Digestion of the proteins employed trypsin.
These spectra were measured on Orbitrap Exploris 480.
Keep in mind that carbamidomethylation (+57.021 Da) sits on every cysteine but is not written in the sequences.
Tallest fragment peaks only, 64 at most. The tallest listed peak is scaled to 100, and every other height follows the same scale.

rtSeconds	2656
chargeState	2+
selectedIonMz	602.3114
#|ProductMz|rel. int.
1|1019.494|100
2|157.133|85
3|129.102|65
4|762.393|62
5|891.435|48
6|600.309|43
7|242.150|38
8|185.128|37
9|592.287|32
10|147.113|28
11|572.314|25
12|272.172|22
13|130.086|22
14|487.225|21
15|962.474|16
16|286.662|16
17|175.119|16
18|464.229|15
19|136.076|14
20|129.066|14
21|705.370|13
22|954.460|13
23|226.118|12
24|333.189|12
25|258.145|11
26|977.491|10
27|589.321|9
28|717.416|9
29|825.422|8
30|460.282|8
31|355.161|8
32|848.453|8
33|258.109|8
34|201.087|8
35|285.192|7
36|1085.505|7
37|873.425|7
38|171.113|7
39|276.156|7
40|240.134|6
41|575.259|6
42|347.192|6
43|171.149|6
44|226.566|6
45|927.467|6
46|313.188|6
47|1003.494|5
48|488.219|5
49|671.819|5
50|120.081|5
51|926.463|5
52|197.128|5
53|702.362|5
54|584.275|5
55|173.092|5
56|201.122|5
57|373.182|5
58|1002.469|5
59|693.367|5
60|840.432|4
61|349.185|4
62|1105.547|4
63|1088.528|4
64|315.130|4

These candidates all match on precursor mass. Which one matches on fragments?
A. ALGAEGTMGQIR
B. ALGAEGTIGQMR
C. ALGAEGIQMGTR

ALGAEGIQMGTR, choice C. Series b and y, matched ions: 10 for A, 10 for B and 12 for C.

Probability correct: 0.99
Fragment matches:
ion	m/z
internal GA	129.066
a2	157.133
internal LG	171.113
internal AE-CO	173.092
y1	175.119
b2	185.128
internal AE	201.087
b3	242.150
internal GAE	258.109
a4	285.192
b4	313.188
internal GAEG	315.130
y3	333.189
y7-NH3^2	373.182
y4	464.229
y5-NH3	575.259
y5	592.287
y6	705.370
y7	762.393
y8-H2O	873.425
y8	891.435
y9	962.474
y10-NH3	1002.469
y10	1019.494